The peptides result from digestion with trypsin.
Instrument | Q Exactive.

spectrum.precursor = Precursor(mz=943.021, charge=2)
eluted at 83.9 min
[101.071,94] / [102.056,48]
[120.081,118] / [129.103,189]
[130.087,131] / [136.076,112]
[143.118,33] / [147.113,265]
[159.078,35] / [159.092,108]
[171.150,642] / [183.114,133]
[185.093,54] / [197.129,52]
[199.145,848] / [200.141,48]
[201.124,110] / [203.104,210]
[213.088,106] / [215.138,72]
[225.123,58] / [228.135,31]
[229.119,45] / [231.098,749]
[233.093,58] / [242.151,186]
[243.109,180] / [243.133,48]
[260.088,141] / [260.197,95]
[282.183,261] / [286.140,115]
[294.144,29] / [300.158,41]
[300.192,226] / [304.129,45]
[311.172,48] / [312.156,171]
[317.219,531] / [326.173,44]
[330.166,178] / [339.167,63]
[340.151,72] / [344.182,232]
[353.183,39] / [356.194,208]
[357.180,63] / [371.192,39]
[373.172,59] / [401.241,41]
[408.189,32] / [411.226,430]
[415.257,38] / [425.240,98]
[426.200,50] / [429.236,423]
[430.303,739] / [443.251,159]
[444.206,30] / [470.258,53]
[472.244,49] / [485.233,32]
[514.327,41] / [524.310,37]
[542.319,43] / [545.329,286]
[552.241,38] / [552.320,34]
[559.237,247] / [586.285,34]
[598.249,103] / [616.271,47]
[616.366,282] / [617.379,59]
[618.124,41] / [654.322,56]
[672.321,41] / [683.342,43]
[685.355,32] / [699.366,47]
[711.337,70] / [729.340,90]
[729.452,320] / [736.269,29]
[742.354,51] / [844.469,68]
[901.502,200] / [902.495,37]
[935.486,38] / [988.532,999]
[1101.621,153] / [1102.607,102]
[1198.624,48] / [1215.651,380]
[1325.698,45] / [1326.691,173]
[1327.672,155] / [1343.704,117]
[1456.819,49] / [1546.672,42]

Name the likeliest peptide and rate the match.
VVTEIQNISGDIADIGLK - confident

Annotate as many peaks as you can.
- 101.071: immonium Q
- 102.056: immonium E
- 129.103: y1-H2O
- 130.087: y1-NH3
- 147.113: y1
- 171.150: a2
- 183.114: internal VT-H2O
- 199.145: b2
- 200.141: internal NI-CO
- 201.124: internal VT
- 203.104: internal TE-CO
- 213.088: internal TE-H2O
- 215.138: internal EI-CO
- 225.123: internal EI-H2O
- 228.135: internal NI
- 229.119: internal DI
- 231.098: internal TE
- 242.151: internal IQ
- 243.109: internal QN
- 243.133: internal EI
- 260.088: internal SGD
- 260.197: y2
- 282.183: b3-H2O
- 286.140: internal GDI
- 300.158: internal DIA
- 300.192: b3
- 312.156: internal VTE-H2O
- 317.219: y3
- 326.173: internal TEI-H2O
- 330.166: internal VTE
- 344.182: internal TEI
- 353.183: internal EIQ-H2O
- 356.194: internal IQN
- 357.180: internal GDIA
- 371.192: internal EIQ
- 373.172: internal ISGD
- 401.241: a4
- 411.226: b4-H2O
- 429.236: b4
- 430.303: y4
- 443.251: internal VTEI
- 472.244: internal TEIQ
- 485.233: internal EIQN
- 514.327: a5
- 524.310: b5-H2O
- 542.319: b5
- 545.329: y5
- 616.366: y6
- 729.452: y7
- 901.502: y9
- 988.532: y10
- 1101.621: y11
- 1198.624: y12-NH3
- 1215.651: y12
- 1325.698: y13-H2O
- 1326.691: y13-NH3